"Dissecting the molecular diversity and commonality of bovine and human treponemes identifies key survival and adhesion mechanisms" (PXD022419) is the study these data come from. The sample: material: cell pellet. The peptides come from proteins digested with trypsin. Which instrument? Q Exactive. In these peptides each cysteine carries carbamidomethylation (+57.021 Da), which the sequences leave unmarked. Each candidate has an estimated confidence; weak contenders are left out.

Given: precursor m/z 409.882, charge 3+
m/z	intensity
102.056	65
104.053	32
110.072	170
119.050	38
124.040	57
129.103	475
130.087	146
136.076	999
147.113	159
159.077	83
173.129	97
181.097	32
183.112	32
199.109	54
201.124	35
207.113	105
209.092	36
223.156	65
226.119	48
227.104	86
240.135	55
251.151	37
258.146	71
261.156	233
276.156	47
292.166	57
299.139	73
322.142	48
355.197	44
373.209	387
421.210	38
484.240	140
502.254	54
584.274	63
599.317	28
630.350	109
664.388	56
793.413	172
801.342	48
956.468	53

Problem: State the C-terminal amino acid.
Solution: That is lysine (K).

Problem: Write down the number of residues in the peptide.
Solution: Its length is 10 residues.

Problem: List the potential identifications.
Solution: LSAYYKEPEK
Assignment confidence: 99%

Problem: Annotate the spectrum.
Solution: imm Y = 136.076; y1-H2O = 129.103; y3 = 373.209; y6 = 793.413; y1 = 147.113; y1-NH3 = 130.087; y4-H2O = 484.240; y5 = 630.350; a2 = 173.129; int(EP) = 227.104; int(SA) = 159.077; y2-H2O = 258.146; imm E = 102.056; int(YYKE) = 584.274; int(YK) = 292.166; y4 = 502.254; int(EP-CO) = 199.109; y7 = 956.468; int(SAY) = 322.142; y2 = 276.156; y3-H2O = 355.197; int(YKE) = 421.210; int(EP-H2O) = 209.092; b2 = 201.124; b2-H2O = 183.112

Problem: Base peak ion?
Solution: m/z 136.076 represents imm Y, namely the immonium ion of tyrosine.

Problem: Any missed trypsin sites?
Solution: 1, on the C-terminal side of K6.

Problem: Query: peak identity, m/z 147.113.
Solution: mz=147.113; ion=y1; description=the last residue (K), charge 1+